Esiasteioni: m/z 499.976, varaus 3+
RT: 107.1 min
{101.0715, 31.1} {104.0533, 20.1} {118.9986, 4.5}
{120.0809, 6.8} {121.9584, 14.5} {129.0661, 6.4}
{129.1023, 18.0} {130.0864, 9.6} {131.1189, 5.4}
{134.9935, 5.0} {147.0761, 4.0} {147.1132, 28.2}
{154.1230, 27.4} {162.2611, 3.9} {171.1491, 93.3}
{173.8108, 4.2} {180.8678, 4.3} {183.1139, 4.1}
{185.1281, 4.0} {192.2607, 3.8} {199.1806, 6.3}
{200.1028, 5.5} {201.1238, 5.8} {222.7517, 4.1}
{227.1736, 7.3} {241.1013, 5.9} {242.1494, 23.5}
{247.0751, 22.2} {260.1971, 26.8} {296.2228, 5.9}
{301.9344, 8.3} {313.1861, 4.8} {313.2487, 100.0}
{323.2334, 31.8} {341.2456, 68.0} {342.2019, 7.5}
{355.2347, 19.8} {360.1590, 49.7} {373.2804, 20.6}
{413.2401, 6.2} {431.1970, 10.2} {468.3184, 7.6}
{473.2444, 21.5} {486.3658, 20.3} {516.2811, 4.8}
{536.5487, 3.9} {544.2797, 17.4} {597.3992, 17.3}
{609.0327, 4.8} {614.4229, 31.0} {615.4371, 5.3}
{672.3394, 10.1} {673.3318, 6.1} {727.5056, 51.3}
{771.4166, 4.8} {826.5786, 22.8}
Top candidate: MDILAQVLQILLK
ID confidence: 0.99
Mods: none; Molecular formula: C69H124N16O18S; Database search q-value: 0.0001; Organism: Mus musculus
Marked peaks: 147.1132 is y1 +K, 260.1971 is y2 +L, 373.2804 is y3 +L, 486.3658 is y4 +I, 614.4229 is y5 +Q, 727.5056 is y6 +L, 826.5786 is y7 +V, 247.0751 is b2 +MD, 360.1590 is b3 +I, 473.2444 is b4 +L, 544.2797 is b5 +A, 672.3394 is b6 +Q, 771.4166 is b7 +V, 129.1023 is y1-18, 130.0864 is y1-17, 597.3992 is y5-17, 313.1861 is int. LAQ, 342.2019 is int. DIL, 355.2347 is int. LQI, 413.2401 is int. DILA, 468.3184 is int. LQIL, 101.0715 is immonium Q, 104.0533 is immonium M

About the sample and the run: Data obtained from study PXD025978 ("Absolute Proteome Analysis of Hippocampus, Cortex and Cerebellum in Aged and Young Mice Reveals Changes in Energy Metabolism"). Sampled organism(s): Mus musculus. The sample: strain: C57BL/10J; extract: SDS lysate, MED FASP LysC and trypsin digest. The digesting enzyme was trypsin. Note that the data were acquired on Q Exactive HF with HCD fragmentation.